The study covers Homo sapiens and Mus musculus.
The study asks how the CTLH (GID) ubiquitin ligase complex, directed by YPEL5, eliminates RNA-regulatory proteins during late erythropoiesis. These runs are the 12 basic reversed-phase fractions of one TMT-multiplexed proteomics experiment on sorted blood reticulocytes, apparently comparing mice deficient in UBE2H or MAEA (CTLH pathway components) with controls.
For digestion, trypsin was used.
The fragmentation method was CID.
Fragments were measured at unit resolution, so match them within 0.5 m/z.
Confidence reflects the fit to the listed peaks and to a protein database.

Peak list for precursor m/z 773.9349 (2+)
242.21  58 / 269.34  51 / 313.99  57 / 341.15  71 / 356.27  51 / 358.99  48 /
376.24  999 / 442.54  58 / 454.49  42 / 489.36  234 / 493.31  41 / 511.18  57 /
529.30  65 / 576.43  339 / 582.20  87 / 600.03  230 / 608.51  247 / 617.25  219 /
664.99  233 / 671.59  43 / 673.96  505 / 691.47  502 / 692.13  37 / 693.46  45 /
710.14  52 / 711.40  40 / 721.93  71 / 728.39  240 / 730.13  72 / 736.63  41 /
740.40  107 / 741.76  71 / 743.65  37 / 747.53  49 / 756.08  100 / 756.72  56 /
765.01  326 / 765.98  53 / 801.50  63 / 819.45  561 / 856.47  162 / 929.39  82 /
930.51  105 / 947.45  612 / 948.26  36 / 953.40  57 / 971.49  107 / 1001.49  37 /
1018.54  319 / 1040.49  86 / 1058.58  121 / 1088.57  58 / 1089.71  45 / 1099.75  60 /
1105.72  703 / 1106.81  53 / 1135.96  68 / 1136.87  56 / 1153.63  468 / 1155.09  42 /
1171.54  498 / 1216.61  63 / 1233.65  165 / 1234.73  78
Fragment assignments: 376.24 y1 | 489.36 y2 | 576.43 y3 | 691.47 y4 | 819.45 y5 | 947.45 y6 | 1018.54 y7 | 1105.72 y8 | 1233.65 y9 | 617.25 y9^2 | 673.96 y10^2 | 529.30 b5 | 728.39 b7 | 856.47 b8 | 971.49 b9 | 1058.58 b10 | 1171.54 b11 | 801.50 y5-H2O | 930.51 y6-NH3 | 1001.49 y7-NH3 | 1088.57 y8-NH3 | 1216.61 y9-NH3 | 608.51 y9-H2O^2 | 664.99 y10-H2O^2 | 511.18 b5-H2O | 582.20 b6-H2O | 711.40 b7-NH3 | 953.40 b9-H2O | 1040.49 b10-H2O | 1153.63 b11-H2O | 765.01 p-H2O^2 | 948.26 y6 M+1 | 1089.71 y8-NH3 M+1 | 1106.81 y8 M+1 | 1234.73 y9 M+1
Interpretation: SIIQSAQQDSIK[TMT6plex]
Estimated confidence: secure, 99%
Modified residues: a TMT 6/10/11-plex tag on K12
Theoretical neutral mass: 1545.8565 Da
Precursor mass error: -0.8 ppm
Explained intensity: 82%
Cleavages seen: 10 of 11
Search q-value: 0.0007
Measured neutral mass: 1545.855 Da
Order taken from the database: S1-I2